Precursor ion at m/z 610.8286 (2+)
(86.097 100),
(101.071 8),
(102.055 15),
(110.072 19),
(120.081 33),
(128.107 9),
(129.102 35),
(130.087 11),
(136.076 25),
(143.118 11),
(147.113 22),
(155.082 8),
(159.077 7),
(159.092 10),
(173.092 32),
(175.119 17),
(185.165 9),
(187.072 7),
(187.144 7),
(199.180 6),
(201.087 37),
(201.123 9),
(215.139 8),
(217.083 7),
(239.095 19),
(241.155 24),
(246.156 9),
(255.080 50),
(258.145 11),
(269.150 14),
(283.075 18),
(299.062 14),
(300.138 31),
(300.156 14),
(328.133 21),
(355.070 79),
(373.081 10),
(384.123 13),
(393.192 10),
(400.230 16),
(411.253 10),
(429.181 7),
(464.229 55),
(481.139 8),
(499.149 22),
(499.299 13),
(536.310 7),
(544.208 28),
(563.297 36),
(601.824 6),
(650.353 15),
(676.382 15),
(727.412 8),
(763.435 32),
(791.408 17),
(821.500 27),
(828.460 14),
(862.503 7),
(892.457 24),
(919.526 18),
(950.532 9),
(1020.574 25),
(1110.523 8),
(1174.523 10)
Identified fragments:
- L/I immonium, 86.097
- E immonium, 102.055
- F immonium, 120.081
- y1-H2O, 129.102
- y1-NH3, 130.087
- y1, 147.113
- a2, 173.092
- b2, 201.087
- y2-H2O, 258.145
- y4, 536.310
- precursor-H2O++, 601.824
- y5, 650.353
- y6, 763.435
- y7, 862.503
- y8, 919.526
- y9, 1020.574
Best hit: AETGVLNFLQ[+0.9840]K, 0.95
Modifications: deamidation on Q10
Molecular formula: C55H89N13O18
Error: -1.8 ppm
Intensity explained: 33%
Bond coverage: 7 of 10
Source protein: Tripeptidyl-peptidase 2 (TppII, Q9V6K1)
Position in protein: 106-116
Organism: Drosophila melanogaster
Measured neutral mass: 1219.643 Da
Order not fixed by the main ion series: A1-E2, F8-Q10

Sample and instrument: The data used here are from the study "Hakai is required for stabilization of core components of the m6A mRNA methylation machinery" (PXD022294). Source organism: Drosophila melanogaster. The enzyme used for digestion was trypsin. Fragmentation by HCD; spectra measured on Q Exactive Plus.